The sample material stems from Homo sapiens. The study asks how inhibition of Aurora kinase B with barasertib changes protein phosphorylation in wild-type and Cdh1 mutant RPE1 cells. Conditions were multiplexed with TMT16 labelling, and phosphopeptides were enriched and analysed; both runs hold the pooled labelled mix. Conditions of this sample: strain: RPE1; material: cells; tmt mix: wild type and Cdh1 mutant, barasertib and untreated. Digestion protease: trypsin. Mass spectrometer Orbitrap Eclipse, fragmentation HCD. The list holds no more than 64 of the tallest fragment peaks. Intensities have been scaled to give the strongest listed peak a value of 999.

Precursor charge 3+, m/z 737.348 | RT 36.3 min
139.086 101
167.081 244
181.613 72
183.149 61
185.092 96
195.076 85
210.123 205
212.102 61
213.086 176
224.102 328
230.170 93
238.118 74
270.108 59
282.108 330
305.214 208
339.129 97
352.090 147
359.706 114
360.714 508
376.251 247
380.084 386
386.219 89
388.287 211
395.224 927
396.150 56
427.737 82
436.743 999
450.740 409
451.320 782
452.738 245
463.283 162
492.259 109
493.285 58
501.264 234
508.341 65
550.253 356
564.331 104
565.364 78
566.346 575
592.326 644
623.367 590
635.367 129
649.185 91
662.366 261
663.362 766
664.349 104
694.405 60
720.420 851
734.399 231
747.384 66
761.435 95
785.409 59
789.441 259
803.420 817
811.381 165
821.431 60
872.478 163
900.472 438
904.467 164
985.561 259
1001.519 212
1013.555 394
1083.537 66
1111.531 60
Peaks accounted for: 395.224: y5-98(2+), 720.420: y4, 803.420: b6-98, 451.320: y1, 663.362: b4, 592.326: b3, 623.367: y3, 566.346: y2, 360.714: y4(2+), 900.472: b7-98, 1013.555: b8-98, 380.084: int PDS(ph), 550.253: y7(2+), 789.441: y5-98, 376.251: b1, 452.738: y6-98(2+), 501.264: y7-98(2+), 734.399: b5, 1001.519: y7-98, 305.214: cleaved tag, 213.086: int PD, 904.467: y6-98, 463.283: b2, 635.367: a4, 564.331: a3, 185.092: int PD-28, 649.185: int PDS(ph)PGD, 1083.537: a8, 1111.531: b8, 270.108: int PGD
Sequence: (tmtpro)-ASEAAS(ph)PLPDS(ph)PGDK(tmtpro) - 0.99
Monoisotopic mass: 2209.0202 Da
Share of listed intensity explained: 66%
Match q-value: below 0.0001
Observed mass: 2209.022 Da